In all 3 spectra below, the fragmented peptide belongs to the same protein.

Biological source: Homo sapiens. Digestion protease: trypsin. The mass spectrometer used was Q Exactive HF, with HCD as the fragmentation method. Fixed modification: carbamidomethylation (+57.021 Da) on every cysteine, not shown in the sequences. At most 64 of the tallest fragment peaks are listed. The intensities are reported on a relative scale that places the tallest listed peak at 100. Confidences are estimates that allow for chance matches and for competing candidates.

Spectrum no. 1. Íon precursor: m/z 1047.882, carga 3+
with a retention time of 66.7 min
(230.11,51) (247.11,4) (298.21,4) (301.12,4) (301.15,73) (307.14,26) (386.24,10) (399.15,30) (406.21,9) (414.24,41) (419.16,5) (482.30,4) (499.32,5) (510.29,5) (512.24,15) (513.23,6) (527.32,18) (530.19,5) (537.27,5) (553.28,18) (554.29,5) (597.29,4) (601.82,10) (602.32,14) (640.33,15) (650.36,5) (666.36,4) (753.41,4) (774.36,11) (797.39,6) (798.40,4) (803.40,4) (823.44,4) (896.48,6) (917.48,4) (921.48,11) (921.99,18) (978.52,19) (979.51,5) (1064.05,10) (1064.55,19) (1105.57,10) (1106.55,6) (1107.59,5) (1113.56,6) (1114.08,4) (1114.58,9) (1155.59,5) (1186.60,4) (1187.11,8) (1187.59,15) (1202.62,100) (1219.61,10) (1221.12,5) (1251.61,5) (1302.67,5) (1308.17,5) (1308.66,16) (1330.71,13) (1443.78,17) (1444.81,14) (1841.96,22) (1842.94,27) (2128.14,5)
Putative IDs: {"TQAILLEM[Oxidation]VGDLPDADIKPPENVLFVCK": 0.99}
Annotated peaks:
230.11: b2
247.11: M[Oxidation]V internal
298.21: AIL internal
301.15: b3
307.14: y2
386.24: a4
399.15: PDAD internal
406.21: y3
414.24: b4
419.16: M[Oxidation]VGD internal
499.32: a5
510.29: b5-NH3
512.24: PDADI internal
527.32: b5
537.27: PPENV internal
553.28: y4
601.82: y10^2
602.32: y10^2 13C
640.33: PDADIK internal
666.36: y5
921.48: y16^2
1064.05: y19^2
1064.55: y19^2 13C
1105.57: y9
1113.56: y20^2
1187.11: y21^2
1187.59: b11
1202.62: y10
1219.61: y22-CH4SO^2
1251.61: y22^2
1308.17: y23^2
1308.66: y23^2 13C
1330.71: y11
1443.78: y12
1841.96: y16

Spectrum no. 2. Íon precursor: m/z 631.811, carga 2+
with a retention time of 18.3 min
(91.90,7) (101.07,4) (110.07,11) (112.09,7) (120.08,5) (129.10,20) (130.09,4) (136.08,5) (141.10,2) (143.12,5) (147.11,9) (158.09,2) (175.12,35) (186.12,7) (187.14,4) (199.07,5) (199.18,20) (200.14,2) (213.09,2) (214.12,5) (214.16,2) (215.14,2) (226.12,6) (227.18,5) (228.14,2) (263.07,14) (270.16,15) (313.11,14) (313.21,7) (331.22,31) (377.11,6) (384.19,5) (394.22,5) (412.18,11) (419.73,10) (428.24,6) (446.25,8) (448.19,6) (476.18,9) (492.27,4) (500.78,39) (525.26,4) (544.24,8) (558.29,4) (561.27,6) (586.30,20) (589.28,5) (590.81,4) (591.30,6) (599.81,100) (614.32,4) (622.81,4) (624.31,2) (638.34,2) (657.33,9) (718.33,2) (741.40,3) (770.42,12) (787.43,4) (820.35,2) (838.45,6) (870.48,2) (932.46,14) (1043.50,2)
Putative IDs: {"M[Oxidation]DNVLIDDRR": 0.99}
Annotated peaks:
112.09: R-NH3 immonium
158.09: y1-NH3
175.12: y1
199.07: b2-CH4SO
263.07: b2
313.11: b3-CH4SO
313.21: y2-H2O
331.22: y2
377.11: b3
394.22: y6^2
412.18: b4-CH4SO
428.24: y3-H2O
446.25: y3
448.19: a4
476.18: b4
492.27: y8-NH3^2
500.78: y8^2
525.26: b5-CH4SO
544.24: y4-NH3
558.29: y9^2
561.27: y4
599.81: parent-CH4SO^2
622.81: parent-H2O^2
657.33: y5-NH3
770.42: y6-NH3
787.43: y6

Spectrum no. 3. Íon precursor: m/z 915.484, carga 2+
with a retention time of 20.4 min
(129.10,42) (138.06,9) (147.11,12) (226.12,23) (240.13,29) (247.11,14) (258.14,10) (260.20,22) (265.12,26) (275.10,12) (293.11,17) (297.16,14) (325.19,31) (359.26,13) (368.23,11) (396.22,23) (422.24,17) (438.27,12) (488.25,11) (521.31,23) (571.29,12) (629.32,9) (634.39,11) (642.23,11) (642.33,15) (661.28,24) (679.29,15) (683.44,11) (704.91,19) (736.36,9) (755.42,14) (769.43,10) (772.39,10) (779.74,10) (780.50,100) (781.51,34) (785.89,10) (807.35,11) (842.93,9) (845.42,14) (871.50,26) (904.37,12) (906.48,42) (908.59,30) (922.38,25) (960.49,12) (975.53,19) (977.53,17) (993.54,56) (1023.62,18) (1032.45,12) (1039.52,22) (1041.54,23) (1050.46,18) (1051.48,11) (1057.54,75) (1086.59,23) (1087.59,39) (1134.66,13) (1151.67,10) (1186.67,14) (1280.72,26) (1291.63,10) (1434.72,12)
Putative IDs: {"EYEKEQDKPPNLVLK": 0.99}
Annotated peaks:
129.10: y1-H2O
147.11: y1
240.13: EK-H2O internal
258.14: EK internal
260.20: y2
265.12: a2
275.10: b2-H2O
293.11: b2
325.19: PNL internal
359.26: y3
422.24: PPNL internal
521.31: PPNLV internal
634.39: PPNLVL internal
661.28: b5-H2O
679.29: b5
683.44: y6
704.91: y12^2
736.36: b12^2
769.43: y13^2
780.50: y7
785.89: b13^2
807.35: b6
904.37: b7-H2O
906.48: parent-H2O^2
908.59: y8
922.38: b7
1023.62: y9
1032.45: b8-H2O
1134.66: y10-NH3
1151.67: y10
1280.72: y11

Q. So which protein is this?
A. Peptidyl-prolyl cis-trans isomerase-like 4 (PPIL4, Q8WUA2).

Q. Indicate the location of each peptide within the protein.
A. TQAILLEMVGDLPDADIKPPENVLFVCK (219-246), MDNVLIDDRR (301-310), EYEKEQDKPPNLVLK (338-352).

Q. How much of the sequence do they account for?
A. They cover 11% of the protein, 53 of its 492 residues.